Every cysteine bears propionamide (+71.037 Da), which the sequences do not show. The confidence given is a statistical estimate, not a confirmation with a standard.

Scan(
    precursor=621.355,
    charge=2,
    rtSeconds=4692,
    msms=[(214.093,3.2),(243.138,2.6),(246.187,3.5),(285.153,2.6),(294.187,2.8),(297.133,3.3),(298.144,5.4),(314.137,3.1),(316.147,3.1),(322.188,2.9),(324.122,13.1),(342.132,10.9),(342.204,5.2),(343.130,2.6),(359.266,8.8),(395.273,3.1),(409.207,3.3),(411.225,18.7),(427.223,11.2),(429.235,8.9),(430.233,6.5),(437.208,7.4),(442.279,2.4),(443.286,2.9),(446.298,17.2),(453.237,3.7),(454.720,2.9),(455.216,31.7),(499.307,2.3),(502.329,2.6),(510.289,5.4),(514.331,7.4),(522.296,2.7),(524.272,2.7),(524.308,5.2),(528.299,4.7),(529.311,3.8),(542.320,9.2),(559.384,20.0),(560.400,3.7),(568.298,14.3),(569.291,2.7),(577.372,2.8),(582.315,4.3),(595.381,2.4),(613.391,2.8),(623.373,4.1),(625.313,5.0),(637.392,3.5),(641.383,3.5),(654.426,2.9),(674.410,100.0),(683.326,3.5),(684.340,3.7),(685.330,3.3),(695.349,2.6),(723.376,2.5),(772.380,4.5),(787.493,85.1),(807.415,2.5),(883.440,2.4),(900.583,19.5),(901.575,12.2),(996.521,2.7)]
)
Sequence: [Glu->pyro-Glu]-ETELLDLSLVK - medium
Identified fragments: 314.137 a3+ | 324.122 b3-H2O+ | 342.132 b3+ | 342.204 int(LLD) | 359.266 y3+ | 427.223 a4+ | 429.235 int(LDLS) | 437.208 b4-H2O+ | 442.279 y8-NH3++ | 446.298 y4+ | 455.216 b4+ | 559.384 y5+ | 568.298 b5+ | 674.410 y6+ | 683.326 b6+ | 787.493 y7+ | 883.440 b8+ | 900.583 y8+ | 996.521 b9+

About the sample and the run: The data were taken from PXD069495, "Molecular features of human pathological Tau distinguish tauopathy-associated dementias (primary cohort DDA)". In terms of species, the sample is from Homo sapiens. The sample: material: cerebral cortex; clinical group: chronic traumatic encephalopathy; extract: sarkosyl-insoluble fraction. For digestion, trypsin was used. Mass spectrometer used: timsTOF Pro.